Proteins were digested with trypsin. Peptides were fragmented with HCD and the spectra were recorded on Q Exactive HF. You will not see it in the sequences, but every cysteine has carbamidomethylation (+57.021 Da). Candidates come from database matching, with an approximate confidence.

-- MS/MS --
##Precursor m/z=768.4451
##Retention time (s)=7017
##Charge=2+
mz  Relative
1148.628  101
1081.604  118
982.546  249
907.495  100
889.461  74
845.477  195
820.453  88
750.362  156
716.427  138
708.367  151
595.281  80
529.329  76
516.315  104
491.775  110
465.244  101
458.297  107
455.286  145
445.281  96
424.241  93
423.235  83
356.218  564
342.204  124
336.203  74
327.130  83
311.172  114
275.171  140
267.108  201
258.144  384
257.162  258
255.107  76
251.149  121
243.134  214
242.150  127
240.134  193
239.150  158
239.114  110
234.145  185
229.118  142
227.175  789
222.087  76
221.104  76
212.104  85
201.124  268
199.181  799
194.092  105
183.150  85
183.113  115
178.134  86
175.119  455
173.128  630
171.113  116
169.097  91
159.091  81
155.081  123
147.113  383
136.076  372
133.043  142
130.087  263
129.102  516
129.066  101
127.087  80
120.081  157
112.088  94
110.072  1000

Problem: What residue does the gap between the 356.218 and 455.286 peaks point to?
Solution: A difference of 99.068 is observed; it matches valine (V), residue mass 99.068.

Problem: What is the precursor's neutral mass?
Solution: Take the m/z, subtract 1.00728, multiply what remains by 2, and you get 1534.876 Da.

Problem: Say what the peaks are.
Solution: [(147.11, "y1 +K"), (275.17, "y2 +Q"), (445.28, "y4 +GL"), (516.32, "y5 +A"), (716.43, "y7 +SL"), (845.48, "y8 +E"), (423.24, "y8^2+"), (982.55, "y9 +H"), (491.78, "y9^2+"), (1081.60, "y10 +V"), (227.18, "b2 +LL"), (356.22, "b3 +E"), (455.29, "b4 +V"), (820.45, "b7 +VHE"), (907.50, "b8 +S"), (1148.63, "b11 +LAG"), (129.10, "y1-H2O"), (130.09, "y1-NH3"), (257.16, "y2-H2O"), (258.14, "y2-NH3"), (889.46, "b8-H2O"), (199.18, "a2"), (129.07, "int AG"), (171.11, "int GL"), (173.13, "int SL-CO"), (183.11, "int SL-H2O"), (201.12, "int SL"), (229.12, "int EV"), (239.11, "int HE-CO"), (242.15, "int LQ"), (243.13, "int LE"), (267.11, "int HE"), (336.20, "int VVH"), (342.20, "int LEV"), (465.24, "int EVVH"), (110.07, "H immonium")]

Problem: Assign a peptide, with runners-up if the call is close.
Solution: LLEVVHESLAGLQK
Confidence: 0.99